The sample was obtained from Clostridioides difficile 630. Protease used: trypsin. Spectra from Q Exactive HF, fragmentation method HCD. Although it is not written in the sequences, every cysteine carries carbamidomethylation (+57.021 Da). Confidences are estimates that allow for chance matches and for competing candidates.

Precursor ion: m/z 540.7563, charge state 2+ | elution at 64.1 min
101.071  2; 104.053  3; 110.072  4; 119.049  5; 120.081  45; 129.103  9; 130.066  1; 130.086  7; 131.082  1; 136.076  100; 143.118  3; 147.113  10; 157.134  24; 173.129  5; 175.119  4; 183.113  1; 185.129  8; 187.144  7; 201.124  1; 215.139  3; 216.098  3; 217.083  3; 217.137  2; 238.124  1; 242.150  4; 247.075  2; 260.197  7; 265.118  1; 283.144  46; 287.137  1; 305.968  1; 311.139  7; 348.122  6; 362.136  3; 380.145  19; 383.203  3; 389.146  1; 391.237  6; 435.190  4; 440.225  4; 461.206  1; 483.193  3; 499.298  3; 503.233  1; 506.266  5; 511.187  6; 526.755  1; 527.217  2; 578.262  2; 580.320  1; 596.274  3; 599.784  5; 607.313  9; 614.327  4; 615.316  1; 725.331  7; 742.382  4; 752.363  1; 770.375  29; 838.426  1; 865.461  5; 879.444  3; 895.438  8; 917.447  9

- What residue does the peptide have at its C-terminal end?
  The residue is lysine (K).

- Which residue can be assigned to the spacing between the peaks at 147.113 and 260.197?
  For a gap of 113.084, the match is leucine or isoleucine (L/I), with residue mass 113.084.

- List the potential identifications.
  YFYTDMIK
ID confidence: high

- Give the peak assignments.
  {"y(1) +K": 147.11, "y(2) +I": 260.20, "y(3) +M": 391.24, "y(4) +D": 506.27, "y(5) +T": 607.31, "y(6) +Y": 770.38, "y(7) +F": 917.45, "b(2) +YF": 311.14, "y(1)-H2O": 129.10, "y(1)-NH3": 130.09, "y(6)-H2O": 752.36, "a(2)": 283.14, "TD internal": 217.08, "DM internal": 247.08, "YT internal": 265.12, "TDM internal": 348.12, "YTD-H2O internal": 362.14, "YTD internal": 380.15, "TDMI internal": 461.21, "YTDM internal": 511.19, "FYTD internal": 527.22, "imm(M)": 104.05, "imm(F)": 120.08, "imm(Y)": 136.08}